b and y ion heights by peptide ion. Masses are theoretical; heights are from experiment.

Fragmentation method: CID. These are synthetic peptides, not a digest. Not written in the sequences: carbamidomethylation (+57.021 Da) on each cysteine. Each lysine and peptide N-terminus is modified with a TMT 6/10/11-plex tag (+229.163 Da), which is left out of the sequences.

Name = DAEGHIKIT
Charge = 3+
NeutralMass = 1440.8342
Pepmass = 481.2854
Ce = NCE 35
345.1971:606(b1) 370.1823:10000(b5²⁺) 420.7789:606(y5²⁺) 426.7243:3332(b6²⁺) 449.2896:2424(y6²⁺)
545.2769:3635(b3) 549.3295:606(y8²⁺) 590.4075:5455(y3) 602.2983:1818(b4) 605.3532:909(b7²⁺)
703.4915:2424(y4) 739.3572:1212(b5)
//

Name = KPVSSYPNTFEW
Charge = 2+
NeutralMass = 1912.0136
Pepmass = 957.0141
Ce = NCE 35
560.8420:1300(b6²⁺) 587.4281:2900(b1) 609.3683:200(b7²⁺) 666.3898:1400(b8²⁺) 696.2988:200(y5)
716.9136:3701(b9²⁺) 783.5493:900(b3) 790.4479:2500(b10²⁺) 793.3515:3000(y6) 854.9692:10000(b11²⁺)
870.5813:700(b4) 957.6133:100(b5) 1120.6766:6201(b6) 1130.4789:200(y9) 1326.6001:1000(y11)
1331.7723:400(b8) 1432.8201:400(b9) 1579.8884:200(b10)
//

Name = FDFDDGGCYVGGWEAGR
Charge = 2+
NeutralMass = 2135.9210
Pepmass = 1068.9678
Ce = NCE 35
303.1775:100(y3) 377.2386:400(b1) 432.2201:100(y4) 492.2656:2800(b2) 618.2994:200(y5)
639.3340:500(b3) 675.3209:300(y6) 732.3423:1200(y7) 754.3609:4099(b4) 831.4108:600(y8)
869.3879:8198(b5) 926.4093:400(b6) 983.4308:500(b7) 994.4741:800(y9) 1143.4614:600(b8)
1154.5048:300(y10) 1211.5262:400(y11) 1268.5477:10000(y12) 1306.5248:900(b9) 1383.5746:3701(y13)
1405.5931:1100(b10) 1462.6146:300(b11) 1498.6016:500(y14) 1519.6361:400(b12) 1645.6699:1600(y15)
1705.7155:200(b13) 1760.6969:500(y16) 1834.7581:300(b14) 1962.8167:300(b16)
//

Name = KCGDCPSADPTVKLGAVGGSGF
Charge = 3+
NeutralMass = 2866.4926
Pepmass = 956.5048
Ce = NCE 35
424.1827:300(y5) 460.2572:3899(b4²⁺) 523.2511:200(y6) 540.2725:600(b5²⁺) 587.4281:200(b1)
588.7990:200(b6²⁺) 632.3149:700(b7²⁺) 651.3097:100(y8) 667.8335:800(b8²⁺) 709.9139:300(y13²⁺)
725.3470:10000(b9²⁺) 764.3937:400(y9) 773.8734:100(b10²⁺) 824.3972:400(b11²⁺) 873.9314:600(b12²⁺)
894.9883:700(y17²⁺) 919.5071:900(b4) 1052.5603:1400(b13²⁺) 1079.5378:300(b5) 1109.1024:600(b14²⁺)
1121.6516:800(y10) 1137.6132:500(b15²⁺) 1173.1317:1100(b16²⁺) 1220.7201:300(y11) 1222.6659:800(b17²⁺)
1263.6226:200(b7) 1321.7677:100(y12) 1334.6597:200(b8) 1418.8204:3701(y13) 1449.6866:1100(b9)
1533.8474:200(y14) 1949.0000:300(y18)
//

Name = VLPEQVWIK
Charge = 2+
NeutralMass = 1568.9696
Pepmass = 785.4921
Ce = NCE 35
329.2386:3601(b1) 376.2757:2200(y1) 442.3227:5400(b2) 489.3598:1400(y2) 539.3754:100(b3)
564.8344:200(y7²⁺) 621.3764:800(y8²⁺) 668.4180:1200(b4) 675.4391:3201(y3) 774.5075:700(y4)
796.4766:900(b5) 895.5450:1801(b6) 902.5661:1200(y5) 1031.6086:400(y6) 1081.6244:1300(b7)
1128.6615:10000(y7) 1194.7084:1600(b8) 1241.7455:2800(y8)
//

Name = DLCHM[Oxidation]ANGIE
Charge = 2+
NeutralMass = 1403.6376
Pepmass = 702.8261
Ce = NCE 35
261.1445:100(y2) 345.1971:500(b1) 432.2089:200(y4) 451.7067:1500(b5²⁺) 458.2812:200(b2)
487.2253:1300(b6²⁺) 503.2460:400(y5) 530.7311:400(y9²⁺) 544.2468:3601(b7²⁺) 572.7575:10000(b8²⁺)
618.3119:600(b3) 629.2995:7998(b9²⁺) 650.2814:1000(y6) 755.3708:1801(b4) 787.3403:300(y7)
902.4062:1100(b5) 973.4433:1100(b6) 1060.4551:300(y9) 1144.5077:100(b8)
//

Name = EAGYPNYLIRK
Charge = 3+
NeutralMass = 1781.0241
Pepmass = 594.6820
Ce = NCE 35
323.2341:100(y3²⁺) 359.2128:1500(b1) 376.2757:2200(y1) 379.7761:200(y4²⁺) 430.2499:700(b2)
461.3078:600(y5²⁺) 487.2714:900(b3) 532.3768:200(y2) 566.8557:1300(y7²⁺) 645.4609:200(y3)
648.3873:500(y8²⁺) 650.3347:4399(b4) 676.8980:2200(y9²⁺) 703.8851:1899(b10²⁺) 712.4166:10000(y10²⁺)
758.5450:200(y4) 861.4304:2300(b6) 1024.4938:800(b7) 1132.7040:900(y7) 1137.5778:400(b8)
1250.6619:200(b9)
//

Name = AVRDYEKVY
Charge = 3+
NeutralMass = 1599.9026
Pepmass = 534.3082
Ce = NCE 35
182.0812:889(y1) 278.6920:2223(b3²⁺) 281.1496:667(y2) 301.2073:1333(b1) 336.2055:10000(b4²⁺)
400.2757:1777(b2) 417.7372:1111(b5²⁺) 465.7603:222(y5²⁺) 482.2585:4221(b6²⁺) 556.3768:222(b3)
601.3243:222(y7²⁺) 638.4075:6000(y3) 650.8586:1111(y8²⁺) 660.8875:889(b7²⁺) 671.4038:889(b4)
710.4216:889(b8²⁺) 767.4501:1556(y4) 930.5134:3112(y5) 963.5097:667(b6) 1045.5403:667(y6)
//

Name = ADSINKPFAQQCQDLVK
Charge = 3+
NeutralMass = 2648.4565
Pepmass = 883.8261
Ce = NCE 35
301.2073:600(b1) 376.2757:3799(y1) 416.2343:3601(b2) 475.3441:1600(y2) 503.2663:600(b3)
544.3292:3000(b6²⁺) 560.3051:200(y7²⁺) 588.4282:5000(y3) 592.8556:300(b7²⁺) 616.3503:800(b4)
659.8530:200(y9²⁺) 666.3898:2300(b8²⁺) 701.9084:2900(b9²⁺) 703.4551:2000(y4) 730.3933:1200(b5)
733.3871:200(y10²⁺) 765.9377:3301(b10²⁺) 781.9136:700(y11²⁺) 829.9670:6201(b11²⁺) 831.5137:2400(y5)
909.9823:900(b12²⁺) 960.5425:1300(y12²⁺) 974.0115:1200(b13²⁺) 991.5444:2300(y6) 1017.5640:1200(y13²⁺)
1031.5250:10000(b14²⁺) 1074.1060:900(y14²⁺) 1087.6511:4199(b6) 1117.6221:8599(y15²⁺) 1119.6029:1300(y7)
1137.6013:3201(b16²⁺) 1175.1355:1200(y16²⁺) 1247.6615:6899(y8) 1318.6986:900(y9) 1331.7723:500(b8)
1402.8094:600(b9) 1465.7671:1600(y10) 1530.8680:300(b10) 1562.8198:2300(y11) 1658.9266:200(b11)
//